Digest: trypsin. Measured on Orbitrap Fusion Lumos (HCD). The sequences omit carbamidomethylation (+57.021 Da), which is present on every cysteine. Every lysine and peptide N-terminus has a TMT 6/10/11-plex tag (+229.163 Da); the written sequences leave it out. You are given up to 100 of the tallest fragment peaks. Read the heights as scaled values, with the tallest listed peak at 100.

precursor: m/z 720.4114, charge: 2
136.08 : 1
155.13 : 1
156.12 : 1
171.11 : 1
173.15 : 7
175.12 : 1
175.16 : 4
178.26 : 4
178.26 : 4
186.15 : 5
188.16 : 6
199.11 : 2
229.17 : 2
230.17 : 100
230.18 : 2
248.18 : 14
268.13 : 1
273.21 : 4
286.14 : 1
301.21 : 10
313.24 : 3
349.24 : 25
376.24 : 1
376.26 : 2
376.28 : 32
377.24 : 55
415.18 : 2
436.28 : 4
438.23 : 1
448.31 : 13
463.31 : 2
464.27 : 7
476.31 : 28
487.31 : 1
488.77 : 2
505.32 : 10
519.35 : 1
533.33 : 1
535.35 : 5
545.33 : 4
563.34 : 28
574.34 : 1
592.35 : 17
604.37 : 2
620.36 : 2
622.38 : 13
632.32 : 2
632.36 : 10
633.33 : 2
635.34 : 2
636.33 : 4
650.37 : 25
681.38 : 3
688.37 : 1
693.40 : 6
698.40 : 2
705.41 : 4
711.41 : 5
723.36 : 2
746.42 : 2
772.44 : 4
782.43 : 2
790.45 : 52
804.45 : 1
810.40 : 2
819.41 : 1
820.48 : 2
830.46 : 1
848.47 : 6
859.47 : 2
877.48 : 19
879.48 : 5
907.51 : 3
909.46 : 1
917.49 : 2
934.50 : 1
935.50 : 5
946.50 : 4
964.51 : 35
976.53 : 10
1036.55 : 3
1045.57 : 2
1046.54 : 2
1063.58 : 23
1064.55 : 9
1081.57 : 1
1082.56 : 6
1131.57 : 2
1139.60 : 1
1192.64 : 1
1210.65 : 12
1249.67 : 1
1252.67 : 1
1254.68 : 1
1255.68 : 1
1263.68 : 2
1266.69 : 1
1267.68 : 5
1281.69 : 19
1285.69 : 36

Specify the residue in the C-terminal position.
Lysine, symbol K.

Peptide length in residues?
The peptide has 9 residues.

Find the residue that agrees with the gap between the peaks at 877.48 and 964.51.
The two peaks differ by 87.03; this matches serine (S), residue mass 87.03.

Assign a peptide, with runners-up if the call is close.
FVSSPTSEK - confident

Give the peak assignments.
tag ion (230.17); b1 (377.24); y5 (790.45); y7 (964.51); y1 (376.28); b2 (476.31); b3 (563.34); b4 (650.37); a1 (349.24); y8 (1063.58); y6 (877.48); y3 (592.35); a2 (448.31); a4 (622.38); y2 (505.32); b4-18 (632.36); b8 (1064.55); y4 (693.40); b6 (848.47); p-18^2 (711.41); b7 (935.50); a3 (535.35); y7-18 (946.50); y5-18 (772.44); b3-18 (545.33); a8 (1036.55); a7 (907.51); a6 (820.48); b7-18 (917.49); b8-18 (1046.54); y8-18 (1045.57); internal PTSE (415.18); y6-18 (859.47); internal PT (199.11); b6-18 (830.46); y2-18 (487.31); internal SPT-18 (268.13); y3-18 (574.34); internal SPT (286.14); internal PT-28 (171.11)